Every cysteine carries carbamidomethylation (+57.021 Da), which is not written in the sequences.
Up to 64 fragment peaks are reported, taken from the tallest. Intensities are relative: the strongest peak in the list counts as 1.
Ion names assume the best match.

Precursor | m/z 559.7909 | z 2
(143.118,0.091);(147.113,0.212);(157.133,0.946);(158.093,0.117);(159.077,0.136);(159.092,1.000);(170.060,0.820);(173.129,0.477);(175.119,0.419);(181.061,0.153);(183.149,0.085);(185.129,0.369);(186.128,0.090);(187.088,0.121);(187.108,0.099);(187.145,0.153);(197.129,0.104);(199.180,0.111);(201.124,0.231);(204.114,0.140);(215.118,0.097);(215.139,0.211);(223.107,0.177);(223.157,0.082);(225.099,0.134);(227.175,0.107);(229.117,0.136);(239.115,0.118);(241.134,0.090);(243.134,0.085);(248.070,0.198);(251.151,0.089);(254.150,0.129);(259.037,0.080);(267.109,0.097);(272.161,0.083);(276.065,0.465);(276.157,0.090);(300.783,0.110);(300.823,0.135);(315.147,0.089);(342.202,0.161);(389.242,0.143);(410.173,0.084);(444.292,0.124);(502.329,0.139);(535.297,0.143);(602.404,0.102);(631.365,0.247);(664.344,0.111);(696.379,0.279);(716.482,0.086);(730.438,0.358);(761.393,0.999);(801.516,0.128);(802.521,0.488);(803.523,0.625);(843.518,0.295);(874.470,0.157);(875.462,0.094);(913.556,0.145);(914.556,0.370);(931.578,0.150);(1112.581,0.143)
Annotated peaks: 147.113 = y1, 276.157 = y2, 389.242 = y3, 502.329 = y4, 631.365 = y5, 730.438 = y6, 843.518 = y7, 276.065 = b2, 248.070 = a2
Call: DCLVELLEK (firm, 99%)
Mods: only the fixed ones | Formula: C48H83N11O17S | Monoisotopic mass: 1117.5689 Da | Mass error: -1.5 ppm | Intensity explained: 15% | Backbone bonds with an ion: 7 of 8 | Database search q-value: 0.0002 | Source protein: Queuosine 5'-phosphate N-glycosylase/hydrolase (Qng1, A6KAK3) | Species: Rattus norvegicus | Measured neutral mass: 1117.567 Da
Likely co-fragmented peptide: LASLTLSHNAITHLPENVFR, 4+, precursor 559.06. Ions: 175.119 = y1, 185.129 = b2, 272.161 = b3, 535.297 = y4, 664.344 = y5, 761.393 = y6, 1112.581 = y9

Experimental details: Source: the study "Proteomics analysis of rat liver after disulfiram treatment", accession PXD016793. Sample: Rattus norvegicus. Proteins were proteolysed with trypsin. Recorded with HCD fragmentation (instrument: Q Exactive).